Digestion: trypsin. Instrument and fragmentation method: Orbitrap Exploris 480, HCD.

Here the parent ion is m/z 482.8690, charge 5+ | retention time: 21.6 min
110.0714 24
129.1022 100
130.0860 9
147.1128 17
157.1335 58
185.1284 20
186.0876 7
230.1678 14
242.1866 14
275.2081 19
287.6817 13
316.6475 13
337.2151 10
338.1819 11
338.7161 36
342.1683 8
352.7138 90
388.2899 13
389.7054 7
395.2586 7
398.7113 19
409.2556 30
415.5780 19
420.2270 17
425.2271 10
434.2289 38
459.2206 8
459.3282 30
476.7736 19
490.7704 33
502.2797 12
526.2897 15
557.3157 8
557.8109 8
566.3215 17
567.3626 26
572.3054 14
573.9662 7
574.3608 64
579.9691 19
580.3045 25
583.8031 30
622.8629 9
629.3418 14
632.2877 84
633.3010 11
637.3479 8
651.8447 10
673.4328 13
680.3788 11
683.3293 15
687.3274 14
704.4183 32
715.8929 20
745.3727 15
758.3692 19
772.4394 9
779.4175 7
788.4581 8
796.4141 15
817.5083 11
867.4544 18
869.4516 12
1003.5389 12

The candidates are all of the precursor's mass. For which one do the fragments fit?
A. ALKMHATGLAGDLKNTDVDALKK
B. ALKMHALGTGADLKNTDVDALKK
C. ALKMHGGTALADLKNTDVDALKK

Option: C; peptide: ALKMHGGTALADLKNTDVDALKK. How many b and y ions does each candidate match? 21 for A, 23 for B and 27 for C.

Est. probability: 99%
Matched peaks: {"110.0714": "Imm-H", "129.1022": "y1-H2O+", "130.0860": "y1-NH3+", "147.1128": "y1+", "157.1335": "a2+", "185.1284": "b2+", "230.1678": "y4++", "242.1866": "int(LK)", "275.2081": "y2+", "287.6817": "y5++", "337.2151": "y6++", "388.2899": "y3+", "389.7054": "b8-H2O++", "398.7113": "b8++", "415.5780": "y11+++", "425.2271": "b9-H2O++", "434.2289": "b9++", "459.2206": "int(KNTD)", "459.3282": "y4+", "490.7704": "b10++", "502.2797": "y9++", "526.2897": "b11++", "557.3157": "y10-H2O++", "557.8109": "y10-NH3++", "566.3215": "y10++", "574.3608": "y5+", "579.9691": "b17+++", "580.3045": "b17+++ M+1", "583.8031": "b12++", "622.8629": "y11++", "680.3788": "y12++", "715.8929": "y13++", "772.4394": "y14++", "788.4581": "y7+", "796.4141": "b8+", "867.4544": "b9+", "869.4516": "b17++", "1003.5389": "y9+"}
Probable co-eluting peptide: PRLSIHLPDGSEK, 3+, precursor 483.60. Ions: b5+ 567.3626, y6+ 632.2877, b6+ 704.4183, y7+ 745.3727, b7+ 817.5083